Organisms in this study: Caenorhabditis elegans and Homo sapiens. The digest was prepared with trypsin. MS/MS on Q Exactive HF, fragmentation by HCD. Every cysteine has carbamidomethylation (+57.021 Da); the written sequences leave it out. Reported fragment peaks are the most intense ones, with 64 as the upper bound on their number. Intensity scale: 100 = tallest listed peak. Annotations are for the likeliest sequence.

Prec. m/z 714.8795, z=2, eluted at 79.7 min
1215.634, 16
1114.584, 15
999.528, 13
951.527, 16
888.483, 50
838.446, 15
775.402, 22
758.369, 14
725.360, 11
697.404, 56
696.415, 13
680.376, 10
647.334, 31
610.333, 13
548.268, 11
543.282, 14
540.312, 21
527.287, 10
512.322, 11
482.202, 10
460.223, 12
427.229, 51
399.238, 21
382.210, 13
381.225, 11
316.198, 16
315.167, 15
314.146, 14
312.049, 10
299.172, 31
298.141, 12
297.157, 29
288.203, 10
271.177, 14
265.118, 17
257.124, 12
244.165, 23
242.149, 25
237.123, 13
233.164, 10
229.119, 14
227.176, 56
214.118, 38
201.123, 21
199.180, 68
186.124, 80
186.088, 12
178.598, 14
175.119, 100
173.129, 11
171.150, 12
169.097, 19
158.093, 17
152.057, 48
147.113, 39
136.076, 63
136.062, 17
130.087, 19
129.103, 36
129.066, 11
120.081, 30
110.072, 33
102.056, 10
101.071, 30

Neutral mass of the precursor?
M = (m/z − 1.00728) × 2 = 1427.744 Da.

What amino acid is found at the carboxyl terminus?
Lysine, i.e. K.

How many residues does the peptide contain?
It contains 13 residues.

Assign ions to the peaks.
y(1) 147.113
y(2) 244.165
y(6) 610.333
y(7) 725.360
y(8) 838.446
y(9) 951.527
y(10) 1114.584
y(11) 1215.634
b(2) 214.118
b(3) 315.167
y(1)-H2O 129.103
y(1)-NH3 130.087
b(3)-H2O 297.157
b(3)-NH3 298.141
b(4)-H2O 460.223
a(2) 186.124
imm. H 110.072
imm. Y 136.076

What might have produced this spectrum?
NVTYLLDGAHTPK (confidence 99%)

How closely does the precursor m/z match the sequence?
Taking 714.8777 as the calculated m/z, the error equals +2.5 ppm.

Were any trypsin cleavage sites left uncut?
Zero.

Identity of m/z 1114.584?
The peak at m/z 1114.584 is y(10): the last 10 residues (YLLDGAHTPK), charge 1+.

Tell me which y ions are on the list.
y1, y2, y6, y7, y8, y9, y10 and y11.